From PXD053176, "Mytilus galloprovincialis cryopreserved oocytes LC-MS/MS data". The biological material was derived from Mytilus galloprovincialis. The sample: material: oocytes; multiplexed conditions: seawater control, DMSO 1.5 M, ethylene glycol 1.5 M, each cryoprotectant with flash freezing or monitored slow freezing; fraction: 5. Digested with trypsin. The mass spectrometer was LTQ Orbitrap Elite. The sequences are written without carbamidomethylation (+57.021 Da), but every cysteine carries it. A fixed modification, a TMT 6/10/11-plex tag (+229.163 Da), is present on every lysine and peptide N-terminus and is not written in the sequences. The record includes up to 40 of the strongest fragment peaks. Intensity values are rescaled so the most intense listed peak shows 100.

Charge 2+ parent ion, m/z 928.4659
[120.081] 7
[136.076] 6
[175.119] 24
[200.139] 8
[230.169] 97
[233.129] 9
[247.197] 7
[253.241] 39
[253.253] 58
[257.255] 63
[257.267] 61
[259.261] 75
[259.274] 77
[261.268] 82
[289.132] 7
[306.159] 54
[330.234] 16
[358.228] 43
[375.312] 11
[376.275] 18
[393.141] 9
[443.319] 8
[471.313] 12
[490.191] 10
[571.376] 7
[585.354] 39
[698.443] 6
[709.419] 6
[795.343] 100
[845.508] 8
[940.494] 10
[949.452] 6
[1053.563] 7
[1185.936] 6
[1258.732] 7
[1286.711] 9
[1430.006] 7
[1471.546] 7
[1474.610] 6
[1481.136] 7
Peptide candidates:
#1 QLNIFTDPYGGDMR	99%
Calculated mass: 1854.9137 Da
Mass error: +1.9 ppm
Share of listed intensity explained: 43%
Bonds covered: 8 of 13
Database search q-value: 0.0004
Species: Mytilus galloprovincialis
Residues whose order the peaks leave open: T6-D7, P8-D12
Ion assignments:
y1	175.119
y2	306.159
y7	795.343
b1	358.228
b2	471.313
b3	585.354
b4	698.443
b5	845.508
y2-NH3	289.132
a1	330.234
a2	443.319
int. YGGD	393.141
int. PYGGD	490.191
F immonium	120.081
Y immonium	136.076
tag ion	230.169